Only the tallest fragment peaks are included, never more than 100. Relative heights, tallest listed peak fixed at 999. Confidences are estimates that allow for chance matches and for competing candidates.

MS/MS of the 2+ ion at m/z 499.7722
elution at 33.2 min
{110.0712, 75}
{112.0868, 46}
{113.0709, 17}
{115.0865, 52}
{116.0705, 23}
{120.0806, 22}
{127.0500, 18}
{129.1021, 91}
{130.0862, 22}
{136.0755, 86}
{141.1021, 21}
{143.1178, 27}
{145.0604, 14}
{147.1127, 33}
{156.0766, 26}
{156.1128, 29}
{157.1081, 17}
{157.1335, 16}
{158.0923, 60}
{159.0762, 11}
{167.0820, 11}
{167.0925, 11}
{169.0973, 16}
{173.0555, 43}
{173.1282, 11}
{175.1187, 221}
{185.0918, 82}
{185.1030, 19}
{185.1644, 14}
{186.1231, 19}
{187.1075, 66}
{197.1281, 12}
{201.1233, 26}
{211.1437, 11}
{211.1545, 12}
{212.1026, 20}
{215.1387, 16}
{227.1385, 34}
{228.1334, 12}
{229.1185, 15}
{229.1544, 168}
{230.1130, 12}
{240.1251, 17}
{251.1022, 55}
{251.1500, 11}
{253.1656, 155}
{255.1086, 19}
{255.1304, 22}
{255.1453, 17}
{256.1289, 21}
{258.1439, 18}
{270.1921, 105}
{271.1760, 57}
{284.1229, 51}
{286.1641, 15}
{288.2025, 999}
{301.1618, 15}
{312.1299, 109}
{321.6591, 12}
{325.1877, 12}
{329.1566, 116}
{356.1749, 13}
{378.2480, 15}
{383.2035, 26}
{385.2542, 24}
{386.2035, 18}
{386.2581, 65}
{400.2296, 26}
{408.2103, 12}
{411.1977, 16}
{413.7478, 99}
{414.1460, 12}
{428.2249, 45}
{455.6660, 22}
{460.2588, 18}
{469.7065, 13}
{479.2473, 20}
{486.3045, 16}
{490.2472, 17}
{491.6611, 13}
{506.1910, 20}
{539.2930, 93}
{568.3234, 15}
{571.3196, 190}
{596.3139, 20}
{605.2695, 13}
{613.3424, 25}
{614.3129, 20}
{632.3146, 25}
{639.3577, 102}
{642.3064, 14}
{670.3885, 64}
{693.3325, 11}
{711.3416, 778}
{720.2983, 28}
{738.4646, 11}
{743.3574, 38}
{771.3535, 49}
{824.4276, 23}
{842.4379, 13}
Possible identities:
- GDRVPADLR, probability 50%
- GDRVPADIR, probability 50%
Mass alone cannot separate the I and L versions.
Neutral mass: 997.530 Da
Interpreted peaks (best match):
112.0868	Imm-R-17
141.1021	int. PA-28
145.0604	a2
157.1081	y1-18
158.0923	y1-17
169.0973	int. PA
173.0555	b2
175.1187	y1
197.1281	int. VP
201.1233	int. DL-28
229.1185	int. DL
270.1921	y2-18
271.1760	y2-17
284.1229	int. PAD
286.1641	y5^2
288.2025	y2
301.1618	a3
312.1299	b3-17
329.1566	b3
356.1749	b7^2
386.2035	y3-17
400.2296	a4
411.1977	b4-17
413.7478	y7^2
428.2249	b4
568.3234	a6
571.3196	y5
596.3139	b6
670.3885	y6
693.3325	b7-18
711.3416	b7
824.4276	b8

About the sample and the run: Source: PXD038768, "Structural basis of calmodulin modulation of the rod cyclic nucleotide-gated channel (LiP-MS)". Sample origin: Bos taurus. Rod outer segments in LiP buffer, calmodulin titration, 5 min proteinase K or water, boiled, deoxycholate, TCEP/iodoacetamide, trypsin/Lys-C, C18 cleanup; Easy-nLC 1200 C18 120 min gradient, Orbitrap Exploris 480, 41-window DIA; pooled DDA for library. The digesting enzyme was trypsin. Fragmentation by HCD; spectra measured on Orbitrap Exploris 480.